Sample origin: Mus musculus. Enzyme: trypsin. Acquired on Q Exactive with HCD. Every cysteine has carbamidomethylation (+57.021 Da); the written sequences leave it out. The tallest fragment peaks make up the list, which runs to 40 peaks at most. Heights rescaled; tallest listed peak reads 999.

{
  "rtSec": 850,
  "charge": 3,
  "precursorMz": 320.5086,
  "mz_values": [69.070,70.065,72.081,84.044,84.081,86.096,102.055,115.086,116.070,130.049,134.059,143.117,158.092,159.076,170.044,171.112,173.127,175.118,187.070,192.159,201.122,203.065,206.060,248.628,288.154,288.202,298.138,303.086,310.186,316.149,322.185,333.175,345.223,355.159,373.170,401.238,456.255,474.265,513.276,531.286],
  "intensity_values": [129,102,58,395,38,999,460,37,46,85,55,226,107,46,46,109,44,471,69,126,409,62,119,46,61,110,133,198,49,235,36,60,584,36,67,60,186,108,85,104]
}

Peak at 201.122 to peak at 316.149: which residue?
The gap equals 115.027 and corresponds to aspartate (D), which has a residue mass of 115.027.

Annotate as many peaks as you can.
{"Imm-E-H2O": 84.044, "Imm-L/I": 86.096, "Imm-E": 102.055, "int(IG-CO)": 143.117, "y1-NH3": 158.092, "int(GE-CO)": 159.076, "int(IG)": 171.112, "a2": 173.127, "y1": 175.118, "int(GE)": 187.070, "b2": 201.122, "int(SD)": 203.065, "a3": 288.154, "y2": 288.202, "b3-H2O": 298.138, "b3": 316.149, "y3": 345.223, "int(SDIG)": 373.170, "y4-H2O": 456.255, "y4": 474.265, "y5-H2O": 513.276, "y5": 531.286}

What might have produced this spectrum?
  LSDIGEGIR	99%

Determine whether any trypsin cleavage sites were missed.
It has none.

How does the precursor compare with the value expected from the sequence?
The error is -4.6 ppm, given a calculated m/z of 320.5101.